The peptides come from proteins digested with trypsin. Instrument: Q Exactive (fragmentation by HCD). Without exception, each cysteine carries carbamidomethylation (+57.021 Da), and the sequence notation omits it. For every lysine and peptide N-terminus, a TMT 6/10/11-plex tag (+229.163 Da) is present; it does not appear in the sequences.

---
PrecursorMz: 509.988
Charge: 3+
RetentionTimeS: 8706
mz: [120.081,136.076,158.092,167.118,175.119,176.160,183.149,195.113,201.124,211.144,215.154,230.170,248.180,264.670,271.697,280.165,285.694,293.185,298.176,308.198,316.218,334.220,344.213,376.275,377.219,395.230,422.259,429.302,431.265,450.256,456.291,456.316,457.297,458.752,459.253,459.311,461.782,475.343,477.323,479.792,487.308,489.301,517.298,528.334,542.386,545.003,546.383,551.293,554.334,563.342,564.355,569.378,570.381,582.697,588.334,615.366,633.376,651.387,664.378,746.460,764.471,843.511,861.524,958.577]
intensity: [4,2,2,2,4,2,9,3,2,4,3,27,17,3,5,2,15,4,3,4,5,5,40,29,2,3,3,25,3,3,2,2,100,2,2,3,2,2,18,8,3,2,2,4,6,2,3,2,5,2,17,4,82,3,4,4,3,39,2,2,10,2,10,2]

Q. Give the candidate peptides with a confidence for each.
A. NIIPPLSSTK
Est. probability: 0.99

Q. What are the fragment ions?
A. 167.118 (internal-PP-CO), 183.149 (internal-IP-CO), 195.113 (internal-PP), 201.124 (internal-LS), 211.144 (internal-IP), 230.170 (cleaved tag), 280.165 (internal-PLS-H2O), 298.176 (internal-PLS), 308.198 (internal-IPP), 316.218 (a1), 344.213 (b1), 376.275 (y1), 395.230 (internal-PPLS), 422.259 (y6-H2O^2+), 429.302 (a2), 431.265 (y6^2+), 457.297 (b2), 459.311 (y2-H2O), 477.323 (y2), 479.792 (y7^2+), 542.386 (a3), 564.355 (y3), 570.381 (b3), 633.376 (y4-H2O), 651.387 (y4), 746.460 (y5-H2O), 764.471 (y5), 843.511 (y6-H2O), 861.524 (y6), 958.577 (y7)

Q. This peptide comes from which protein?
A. ATP-dependent (S)-NAD(P)H-hydrate dehydratase (NAXD, Q8IW45), residues 59 to 68.

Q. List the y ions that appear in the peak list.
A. y1, y2, y3, y4, y5, y6 and y7.

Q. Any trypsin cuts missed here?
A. None.